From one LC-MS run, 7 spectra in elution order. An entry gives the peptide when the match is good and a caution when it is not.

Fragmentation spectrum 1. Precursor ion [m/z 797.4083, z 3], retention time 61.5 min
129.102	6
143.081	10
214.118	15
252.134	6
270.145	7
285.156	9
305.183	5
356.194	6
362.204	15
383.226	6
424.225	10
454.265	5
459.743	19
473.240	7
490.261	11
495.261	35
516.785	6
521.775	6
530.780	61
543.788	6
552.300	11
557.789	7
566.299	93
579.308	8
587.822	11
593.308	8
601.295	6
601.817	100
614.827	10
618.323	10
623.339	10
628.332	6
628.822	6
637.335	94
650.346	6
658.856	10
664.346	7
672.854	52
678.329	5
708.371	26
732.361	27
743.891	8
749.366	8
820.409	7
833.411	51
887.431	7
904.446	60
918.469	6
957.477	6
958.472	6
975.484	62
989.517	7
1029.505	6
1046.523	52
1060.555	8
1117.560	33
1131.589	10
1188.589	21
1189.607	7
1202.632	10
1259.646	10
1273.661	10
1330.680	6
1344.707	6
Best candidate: (+26.02)-DKLAQQHAAAAAAAAAATNQQGSAK (0.80)
Peak labels:
- y1-H2O, 129.102
- internal AA, 143.081
- internal AAA, 214.118
- b2-H2O, 252.134
- b2, 270.145
- internal AAAA, 285.156
- y3, 305.183
- y4, 362.204
- b3, 383.226
- b7^2, 424.225
- b4, 454.265
- b8^2, 459.743
- y5-NH3, 473.240
- y5, 490.261
- b9^2, 495.261
- b10-H2O^2, 521.775
- b10^2, 530.780
- b11-NH3^2, 557.789
- b11^2, 566.299
- b12-NH3^2, 593.308
- y6-NH3, 601.295
- b12^2, 601.817
- y6, 618.323
- b13-H2O^2, 628.332
- b13-NH3^2, 628.822
- b13^2, 637.335
- b14-NH3^2, 664.346
- b14^2, 672.854
- b15^2, 708.371
- y7, 732.361
- b16^2, 743.891
- y8, 833.411
- y9, 904.446
- y10-H2O, 957.477
- y10-H2O iso1, 958.472
- y10, 975.484
- b9, 989.517
- y11-NH3, 1029.505
- y11, 1046.523
- b10, 1060.555
- y12, 1117.560
- b11, 1131.589
- y13, 1188.589
- b12, 1202.632
- b13, 1273.661
- y15, 1330.680
- b14, 1344.707

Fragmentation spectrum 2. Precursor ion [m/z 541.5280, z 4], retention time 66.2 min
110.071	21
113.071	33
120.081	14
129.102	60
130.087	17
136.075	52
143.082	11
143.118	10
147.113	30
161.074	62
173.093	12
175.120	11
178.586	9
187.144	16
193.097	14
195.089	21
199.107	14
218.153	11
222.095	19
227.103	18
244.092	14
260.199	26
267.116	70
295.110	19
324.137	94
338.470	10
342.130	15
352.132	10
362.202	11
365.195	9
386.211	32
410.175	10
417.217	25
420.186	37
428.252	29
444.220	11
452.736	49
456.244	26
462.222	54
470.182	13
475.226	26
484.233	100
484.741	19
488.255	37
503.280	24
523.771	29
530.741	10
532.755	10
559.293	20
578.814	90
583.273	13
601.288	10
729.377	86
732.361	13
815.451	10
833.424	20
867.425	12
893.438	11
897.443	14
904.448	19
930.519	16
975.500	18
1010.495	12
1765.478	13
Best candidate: (+42.01)-LAQQHAAAAAAAAAATNQQGSAK (0.30)
Peak labels:
- imm(H), 110.071
- y1-H2O, 129.102
- y1-NH3, 130.087
- y1, 147.113
- y4-NH3^2, 173.093
- y2, 218.153
- y4, 362.202
- b8^2, 417.217
- b9-NH3^2, 444.220
- b9^2, 452.736
- b10^2, 488.255
- b11^2, 523.771
- b12^2, 559.293
- y6-NH3, 601.288
- y7, 732.361
- b8, 833.424
- b9, 904.448
- b10, 975.500

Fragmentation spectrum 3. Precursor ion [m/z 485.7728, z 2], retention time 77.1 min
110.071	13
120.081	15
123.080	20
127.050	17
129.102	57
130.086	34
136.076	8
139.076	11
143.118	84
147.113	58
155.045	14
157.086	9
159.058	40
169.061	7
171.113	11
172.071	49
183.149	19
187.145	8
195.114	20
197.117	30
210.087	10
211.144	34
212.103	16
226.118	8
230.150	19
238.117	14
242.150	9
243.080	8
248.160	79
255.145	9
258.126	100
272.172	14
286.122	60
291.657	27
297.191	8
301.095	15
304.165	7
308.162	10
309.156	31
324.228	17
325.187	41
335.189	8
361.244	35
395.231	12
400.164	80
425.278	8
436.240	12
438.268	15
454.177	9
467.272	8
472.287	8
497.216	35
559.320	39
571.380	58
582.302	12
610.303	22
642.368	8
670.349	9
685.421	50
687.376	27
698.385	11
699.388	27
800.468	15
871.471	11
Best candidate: (+26.02)-VC(+57.02)NPIITK (0.90)
Modified residues: an acetaldehyde adduct on the N-terminus and carbamidomethylation on C2
Peak labels:
- y1-H2O, 129.102
- y1-NH3, 130.086
- y1, 147.113
- y2-H2O, 230.150
- y2, 248.160
- a2, 258.126
- b2, 286.122
- internal PII, 324.228
- internal NPI, 325.187
- y3, 361.244
- b3, 400.164
- internal PIIT, 425.278
- internal NPII, 438.268
- b4, 497.216
- y5, 571.380
- a5, 582.302
- b5, 610.303
- y6, 685.421

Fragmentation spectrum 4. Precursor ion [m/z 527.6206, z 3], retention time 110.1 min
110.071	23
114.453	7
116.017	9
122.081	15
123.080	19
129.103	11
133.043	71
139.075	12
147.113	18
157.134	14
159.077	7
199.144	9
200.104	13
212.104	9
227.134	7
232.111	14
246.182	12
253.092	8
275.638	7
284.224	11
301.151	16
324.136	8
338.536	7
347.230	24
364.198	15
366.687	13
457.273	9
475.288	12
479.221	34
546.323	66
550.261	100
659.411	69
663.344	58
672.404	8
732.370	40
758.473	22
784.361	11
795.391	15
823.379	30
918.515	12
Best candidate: (+26.02)-SLHDALC(+57.02)VLAQTVK (0.85)
Modified residues: an acetaldehyde adduct on the N-terminus and carbamidomethylation on C7
Peak labels:
- imm(H), 110.071
- y1-H2O, 129.103
- imm(C(cam)), 133.043
- y1, 147.113
- a2, 199.144
- internal AQ, 200.104
- y2, 246.182
- internal HD, 253.092
- b5^2, 275.638
- internal AQT, 301.151
- y3, 347.230
- b3, 364.198
- y4-H2O, 457.273
- y4, 475.288
- b4, 479.221
- y5, 546.323
- b5, 550.261
- y6, 659.411
- b6, 663.344
- y7, 758.473
- b7, 823.379
- y8, 918.515

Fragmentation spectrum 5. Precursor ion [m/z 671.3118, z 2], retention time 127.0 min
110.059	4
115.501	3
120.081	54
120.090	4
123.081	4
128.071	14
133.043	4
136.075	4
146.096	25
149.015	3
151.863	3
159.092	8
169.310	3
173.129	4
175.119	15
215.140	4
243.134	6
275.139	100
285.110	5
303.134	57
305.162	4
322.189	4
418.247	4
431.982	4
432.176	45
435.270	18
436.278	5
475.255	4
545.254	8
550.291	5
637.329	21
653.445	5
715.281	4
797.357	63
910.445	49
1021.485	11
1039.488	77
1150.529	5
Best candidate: (+26.02)-FEELC(+57.02)SDLFR (0.90)
Modified residues: an acetaldehyde adduct on the N-terminus and carbamidomethylation on C5
Peak labels:
- imm(F), 120.081
- imm(C(cam)), 133.043
- a1, 146.096
- y1, 175.119
- internal EL-CO, 215.140
- internal EL, 243.134
- a2, 275.139
- b2, 303.134
- y2-NH3, 305.162
- y2, 322.189
- y3-NH3, 418.247
- b3, 432.176
- y3, 435.270
- b4, 545.254
- y4, 550.291
- y5, 637.329
- y6, 797.357
- y7, 910.445
- y8-H2O, 1021.485
- y8, 1039.488
- y9-H2O, 1150.529

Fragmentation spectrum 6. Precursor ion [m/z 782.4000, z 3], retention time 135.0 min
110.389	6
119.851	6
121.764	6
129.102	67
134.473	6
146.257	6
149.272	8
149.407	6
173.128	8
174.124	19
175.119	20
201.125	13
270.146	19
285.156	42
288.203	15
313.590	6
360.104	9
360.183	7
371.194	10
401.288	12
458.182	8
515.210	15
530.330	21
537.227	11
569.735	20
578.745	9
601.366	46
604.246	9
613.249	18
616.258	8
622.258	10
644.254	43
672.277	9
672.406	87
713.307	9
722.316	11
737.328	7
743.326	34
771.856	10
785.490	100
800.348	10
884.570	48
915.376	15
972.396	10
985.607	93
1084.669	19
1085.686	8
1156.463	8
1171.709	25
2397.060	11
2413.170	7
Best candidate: (+57.02)-VQDDEVGDGTTSVTVLAAELLR (0.70)
Peak labels:
- a1, 129.102
- internal VT-CO, 173.128
- y1, 175.119
- internal VT, 201.125
- b2, 285.156
- y2, 288.203
- internal DDE, 360.104
- y3, 401.288
- b4, 515.210
- y4, 530.330
- y5, 601.366
- a5, 616.258
- b5, 644.254
- y6, 672.406
- b6, 743.326
- y7, 785.490
- b7, 800.348
- y8, 884.570
- b8, 915.376
- b9, 972.396
- y9, 985.607
- y10, 1084.669
- b11-H2O, 1156.463
- y11, 1171.709

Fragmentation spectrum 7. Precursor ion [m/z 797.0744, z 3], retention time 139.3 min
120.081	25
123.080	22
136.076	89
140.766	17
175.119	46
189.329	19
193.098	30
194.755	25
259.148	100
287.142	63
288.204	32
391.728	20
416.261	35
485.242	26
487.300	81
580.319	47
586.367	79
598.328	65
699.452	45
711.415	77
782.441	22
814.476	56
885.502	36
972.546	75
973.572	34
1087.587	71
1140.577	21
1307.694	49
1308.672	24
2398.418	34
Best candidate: (+26.02)-M(+15.99)LPTIIADNAGYDSADLVAQLR (0.85)
Modified residues: an acetaldehyde adduct on the N-terminus and oxidation on M1
Peak labels:
- imm(Y), 136.076
- y1, 175.119
- a2, 259.148
- b2, 287.142
- y2, 288.204
- y3, 416.261
- b4, 485.242
- y4, 487.300
- b5-H2O, 580.319
- y5, 586.367
- b5, 598.328
- y6, 699.452
- b6, 711.415
- b7, 782.441
- y7, 814.476
- y9, 972.546
- y10, 1087.587

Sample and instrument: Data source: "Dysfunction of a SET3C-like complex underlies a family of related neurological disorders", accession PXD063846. The material is from Mus musculus. The study asks how neurodevelopmental disorder genes TBLR1, ANKRD11 and SETD5 assemble with the NCoR corepressor into a SET3C-like complex, and whether pathogenic missense mutations disrupt it. Tagged wild-type or mutant baits (TBLR1-mCherry in TBLR1-null Flp-In T-REx 293 cells, EGFP-ANKRD11, EGFP-SETD5) were immunoprecipitated in triplicate transfections and co-purifying proteins were identified by mass spectrometry. Sample details: strain: Flp-In T-REx 293; material: cells; genotype: TBLR1 knockout; treatment: bait: wild-type TBLR1-mCherry. The enzyme used for digestion was trypsin. Fragmentation was done with HCD.